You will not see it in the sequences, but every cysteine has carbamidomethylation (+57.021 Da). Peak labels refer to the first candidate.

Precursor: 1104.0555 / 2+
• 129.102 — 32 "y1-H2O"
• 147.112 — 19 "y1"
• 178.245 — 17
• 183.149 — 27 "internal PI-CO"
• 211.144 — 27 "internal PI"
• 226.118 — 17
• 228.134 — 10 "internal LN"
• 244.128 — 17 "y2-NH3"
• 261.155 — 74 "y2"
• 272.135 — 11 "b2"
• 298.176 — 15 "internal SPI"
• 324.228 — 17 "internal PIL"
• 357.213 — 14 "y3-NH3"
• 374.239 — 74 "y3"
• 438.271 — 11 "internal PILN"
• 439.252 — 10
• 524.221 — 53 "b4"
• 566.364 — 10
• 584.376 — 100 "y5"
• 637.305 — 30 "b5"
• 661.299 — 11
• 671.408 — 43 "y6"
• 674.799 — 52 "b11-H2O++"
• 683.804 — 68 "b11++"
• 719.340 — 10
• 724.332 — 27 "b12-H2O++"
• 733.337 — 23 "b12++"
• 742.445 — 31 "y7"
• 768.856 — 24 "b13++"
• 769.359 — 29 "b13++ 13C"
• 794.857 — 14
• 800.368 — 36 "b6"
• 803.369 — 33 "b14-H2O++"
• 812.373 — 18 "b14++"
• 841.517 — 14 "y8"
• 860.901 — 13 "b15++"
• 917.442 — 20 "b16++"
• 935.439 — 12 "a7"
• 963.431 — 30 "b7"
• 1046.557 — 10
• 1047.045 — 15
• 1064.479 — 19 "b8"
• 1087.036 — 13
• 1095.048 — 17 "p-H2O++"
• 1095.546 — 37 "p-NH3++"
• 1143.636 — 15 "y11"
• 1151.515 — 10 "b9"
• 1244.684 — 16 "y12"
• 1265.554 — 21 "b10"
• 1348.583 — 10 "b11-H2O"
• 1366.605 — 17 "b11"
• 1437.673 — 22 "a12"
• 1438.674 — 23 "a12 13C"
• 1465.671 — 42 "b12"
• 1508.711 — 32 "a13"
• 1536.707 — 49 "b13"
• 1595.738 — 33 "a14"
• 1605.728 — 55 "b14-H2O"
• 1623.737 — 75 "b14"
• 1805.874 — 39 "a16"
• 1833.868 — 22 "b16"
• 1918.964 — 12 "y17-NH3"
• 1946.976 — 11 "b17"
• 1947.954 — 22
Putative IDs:
1. DRHDIYYTSNTVASPILNK - very high, 99%
PTMs: none
Formula: C97H151N27O32
Bonds covered: 16 of 18
Observed mass: 2206.096 Da
Order not shown by the fragments: D1-R2, H3-D4

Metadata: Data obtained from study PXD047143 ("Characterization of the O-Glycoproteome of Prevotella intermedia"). In terms of species, the sample is from Prevotella intermedia ATCC 25611 = DSM 20706. Conditions of this sample: strain: ATCC 25611. Proteolysis: trypsin. Spectra were acquired on Orbitrap Fusion Lumos.